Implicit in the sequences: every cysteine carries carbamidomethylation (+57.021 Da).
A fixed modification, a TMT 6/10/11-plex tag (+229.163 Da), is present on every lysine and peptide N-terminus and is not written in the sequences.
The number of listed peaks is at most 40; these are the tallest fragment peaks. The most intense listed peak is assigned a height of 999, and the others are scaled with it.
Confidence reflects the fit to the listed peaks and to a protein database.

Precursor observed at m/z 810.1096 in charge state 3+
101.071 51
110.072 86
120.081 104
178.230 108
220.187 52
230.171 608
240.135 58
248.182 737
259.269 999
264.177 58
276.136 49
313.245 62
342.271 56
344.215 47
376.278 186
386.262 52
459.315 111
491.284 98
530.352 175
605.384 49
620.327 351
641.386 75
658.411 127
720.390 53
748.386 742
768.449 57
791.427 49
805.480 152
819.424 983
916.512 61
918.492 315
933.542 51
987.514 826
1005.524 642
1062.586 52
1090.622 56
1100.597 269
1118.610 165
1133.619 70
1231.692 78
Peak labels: 101.071 = Q immonium | 120.081 = F immonium | 230.171 = cleaved tag | 276.136 = QF internal | 344.215 = b1 | 376.278 = y1 | 459.315 = y2-CH4SO | 491.284 = b2 | 530.352 = y3-CH4SO | 620.327 = b3 | 658.411 = y4-CH4SO | 720.390 = a4 | 748.386 = b4 | 791.427 = a5 | 805.480 = y5-CH4SO | 819.424 = b5 | 918.492 = b6 | 933.542 = y6-CH4SO | 987.514 = b7-H2O | 1005.524 = b7 | 1062.586 = y7-CH4SO | 1090.622 = a8 | 1100.597 = b8-H2O | 1118.610 = b8 | 1133.619 = y8-CH4SO | 1231.692 = b9
Peptide matches:
1. NFEQAVSIIAEQFQAM(+15.99)K | highly likely, 90%
Mass error: +8.1 ppm
Intensity explained: 72%
Bonds covered: 10 of 16
Measured neutral mass: 2427.307 Da
Order taken from the database: A10-M16

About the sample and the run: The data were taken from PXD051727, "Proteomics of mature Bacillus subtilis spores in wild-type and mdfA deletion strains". Taxonomy: Bacillus subtilis PY79. Sample details: strain: PY79; material: mature spores; extract: high pH reversed-phase peptide fraction; fraction: 8. enzyme=trypsin. Run on Orbitrap Fusion.